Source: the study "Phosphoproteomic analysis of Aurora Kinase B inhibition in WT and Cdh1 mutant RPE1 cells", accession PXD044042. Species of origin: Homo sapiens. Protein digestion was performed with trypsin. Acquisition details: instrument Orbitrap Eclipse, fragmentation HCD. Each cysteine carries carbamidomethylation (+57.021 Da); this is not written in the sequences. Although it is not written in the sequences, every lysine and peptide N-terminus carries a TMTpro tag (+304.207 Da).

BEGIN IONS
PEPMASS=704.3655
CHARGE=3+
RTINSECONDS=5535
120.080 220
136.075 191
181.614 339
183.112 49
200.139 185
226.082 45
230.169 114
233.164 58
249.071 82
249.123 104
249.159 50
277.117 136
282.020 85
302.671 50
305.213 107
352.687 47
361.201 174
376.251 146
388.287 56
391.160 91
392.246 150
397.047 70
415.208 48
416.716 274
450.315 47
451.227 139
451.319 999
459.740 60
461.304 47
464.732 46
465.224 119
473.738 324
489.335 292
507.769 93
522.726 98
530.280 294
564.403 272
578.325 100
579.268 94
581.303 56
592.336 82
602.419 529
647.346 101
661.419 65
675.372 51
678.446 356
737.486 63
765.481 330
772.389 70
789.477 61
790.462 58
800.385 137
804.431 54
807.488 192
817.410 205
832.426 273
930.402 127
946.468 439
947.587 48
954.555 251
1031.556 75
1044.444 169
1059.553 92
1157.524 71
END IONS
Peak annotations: {"y1": 451.32, "y2": 564.40, "y3": 678.45, "y4": 807.49, "y5": 954.56, "b1": 392.25, "b2": 578.33, "b5": 930.40, "b6": 1044.44, "b7": 1157.52, "y3-NH3": 661.42, "y4-H2O": 789.48, "y4-NH3": 790.46, "y9-NH3^2+": 675.37, "b3-H3PO4": 647.35, "b5-H3PO4": 832.43, "b6-H3PO4": 946.47, "b7-H3PO4": 1059.55, "internal FE-CO": 249.12, "internal FE": 277.12, "internal FEN": 391.16, "immonium F": 120.08, "tag ion": 305.21}
Rank 1: SWS[Phospho]GQNIFENIK
P(correct): 99%
Modified residues: phosphorylation on S3
Elemental formula: C80[13C]14H146N19[15N]4O29P
Calculated monoisotopic mass: 2110.0746 Da
Share of listed intensity explained: 46%
Bond coverage: 9 of 11
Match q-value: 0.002
Protein's organism: Homo sapiens
Observed mass: 2110.075 Da
Cleavage: one end was not made by the enzyme
Order taken from the database: S3-Q5